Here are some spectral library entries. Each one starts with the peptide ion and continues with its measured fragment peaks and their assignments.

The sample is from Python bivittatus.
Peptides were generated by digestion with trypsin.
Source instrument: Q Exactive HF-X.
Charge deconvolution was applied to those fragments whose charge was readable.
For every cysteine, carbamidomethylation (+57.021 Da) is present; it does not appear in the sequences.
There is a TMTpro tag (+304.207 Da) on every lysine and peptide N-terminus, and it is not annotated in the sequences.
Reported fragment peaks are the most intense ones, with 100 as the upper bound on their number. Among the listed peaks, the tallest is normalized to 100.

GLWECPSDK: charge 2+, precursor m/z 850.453
110.072 8
112.087 4
136.075 3
155.081 4
158.092 4
172.108 5
173.150 3
175.119 23
179.169 5
199.071 3
200.103 3
230.170 41
232.177 8
233.180 13
248.194 3
274.187 3
288.203 21
305.214 65 whole tag
323.225 8
329.193 6
331.124 3
362.236 15 b1
376.251 5
376.288 3
388.288 47
390.303 16
404.283 10
418.298 48
435.324 5
436.229 4
440.281 6
440.781 8
447.326 9 a2
451.320 46 y1
461.304 6
475.320 17 b2
491.278 15
516.312 3
531.288 3
551.366 5
566.346 4 y2
583.356 5
612.262 4
633.403 6 a3
650.298 3
653.378 4 y3
660.331 7
661.399 15 b3
686.402 3
706.409 3
723.451 21
724.454 25
749.417 9
750.432 42 y4
762.443 7 a4
773.415 8
790.442 25 b4
819.519 4
820.436 92
820.523 5
822.606 38
829.483 7
838.535 6
862.529 8
863.529 12
879.552 31
880.556 54
886.500 9
910.462 21 y5
922.477 9 a5
934.472 3
936.439 7
950.472 24 b5
957.536 9
1039.505 7 y6
1052.607 3
1071.578 21
1094.459 3
1170.644 8
1209.709 13
1225.580 9 y7
1249.583 17 b8
1284.690 6
1382.738 6
1386.758 6
1395.688 6
1413.732 3
1500.763 7
1538.732 6
1539.758 26
1542.761 19
1543.883 33
1544.775 39
1624.132 7
1682.959 20
1699.887 64 precursor
1699.980 100
1940.004 18
1945.019 74
2330.281 5
Confidence: confident

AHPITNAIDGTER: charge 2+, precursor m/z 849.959
110.072 2 Imm-H
175.119 7 y1
230.170 3
233.180 1
287.135 1 y2-NH3
305.214 3 whole tag
348.256 5 a1
376.251 22 b1
444.220 1 y4-H2O
445.204 1 y4-NH3
462.231 36 y4
485.315 10 a2
513.311 24 b2
577.258 2 y5
695.453 1 a4
723.447 4 b4
725.383 1
761.378 2 y7
840.952 2 precursor-H2O²⁺
875.422 1 y8
938.537 1 b6
976.470 5 y9
1009.575 5 b7
1076.546 1
1082.569 2
1089.554 2 y10
1122.658 2 b8
1142.579 1
1168.597 1 y11-H2O
1169.581 1 y11-NH3
1186.606 40 y11
1237.686 10 b9
1305.652 6 y12-H2O
1323.665 14 y12
1394.705 1
1466.741 1
1469.746 2
1498.766 1
1520.750 3
1524.780 2
1525.770 4
1537.771 20
1542.788 39
1570.785 2
1654.883 2
1681.886 3
1698.908 100 precursor
Confidence: confident

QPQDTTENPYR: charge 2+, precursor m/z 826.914
175.119 7 y1
226.119 1 internal PQ
230.170 4
233.129 1 internal PY-CO
233.180 2
248.194 1
261.123 1 internal PY
305.214 6 whole tag
321.155 1 y2-NH3
322.241 4
341.145 2 internal PQD
405.278 12 a1
418.208 7 y3-NH3
432.269 1
433.273 46 b1
435.235 6 y3
479.251 1
532.251 5 y4-NH3
549.278 13 y4
610.779 1 y10²⁺
658.384 2 b3
773.411 8 b4
779.367 2 y6
786.325 3
817.908 2 precursor-H2O²⁺
836.389 2
874.458 1 b5
880.415 29 y7
975.504 1 b6
995.443 4 y8
1104.549 3 b7
1123.502 2 y9
1176.530 2
1202.543 1 y10-H2O
1203.528 3 y10-NH3
1218.592 5 b8
1220.553 63 y10
1330.596 1
1331.586 2
1348.609 1
1420.647 2
1423.656 5
1436.657 1
1447.655 2
1452.674 3
1474.657 5
1479.675 14
1491.680 37
1496.697 83
1520.677 2
1523.689 5
1608.790 3
1635.794 6
1652.818 100 precursor
Confidence: confident